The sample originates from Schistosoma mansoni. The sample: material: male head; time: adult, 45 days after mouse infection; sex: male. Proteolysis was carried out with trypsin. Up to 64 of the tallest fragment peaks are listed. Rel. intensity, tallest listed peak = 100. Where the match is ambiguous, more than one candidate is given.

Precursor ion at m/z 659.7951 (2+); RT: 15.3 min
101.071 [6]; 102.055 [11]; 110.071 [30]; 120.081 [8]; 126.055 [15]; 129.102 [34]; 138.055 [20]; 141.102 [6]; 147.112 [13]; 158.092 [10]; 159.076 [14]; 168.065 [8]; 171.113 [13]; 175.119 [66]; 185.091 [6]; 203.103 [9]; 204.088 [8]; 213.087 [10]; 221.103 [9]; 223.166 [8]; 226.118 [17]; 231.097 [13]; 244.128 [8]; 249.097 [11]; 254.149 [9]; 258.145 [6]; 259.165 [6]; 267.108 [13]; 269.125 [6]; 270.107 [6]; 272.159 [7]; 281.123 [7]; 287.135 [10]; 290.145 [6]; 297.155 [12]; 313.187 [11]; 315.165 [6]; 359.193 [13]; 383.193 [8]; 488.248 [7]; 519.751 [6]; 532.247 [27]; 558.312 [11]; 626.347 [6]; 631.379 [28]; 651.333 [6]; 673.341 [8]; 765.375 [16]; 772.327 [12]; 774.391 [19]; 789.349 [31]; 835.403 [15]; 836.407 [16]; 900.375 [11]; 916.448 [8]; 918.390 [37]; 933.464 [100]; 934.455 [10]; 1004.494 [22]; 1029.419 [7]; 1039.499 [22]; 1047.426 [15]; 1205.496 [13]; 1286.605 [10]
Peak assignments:
101.071	Imm-Q
102.055	Imm-E
158.092	y1-NH3+
171.113	b2+
175.119	y1+
254.149	b3-H2O+
272.159	b3+
290.145	y2+
383.193	b4-H2O+
532.247	y4+
772.327	y6-NH3+
789.349	y6+
900.375	y7-H2O+
918.390	y7+
1029.419	y8-H2O+
1047.426	y8+
1205.496	y10+
Top candidate: LGTEEQENQDR
Match confidence: 99%
Chemical formula: C51H83N17O24
Monoisotopic mass: 1317.5797 Da
Matched intensity: 31%
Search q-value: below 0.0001
Protein: Putative rab9 and (G4V6R4)
Organism: Schistosoma mansoni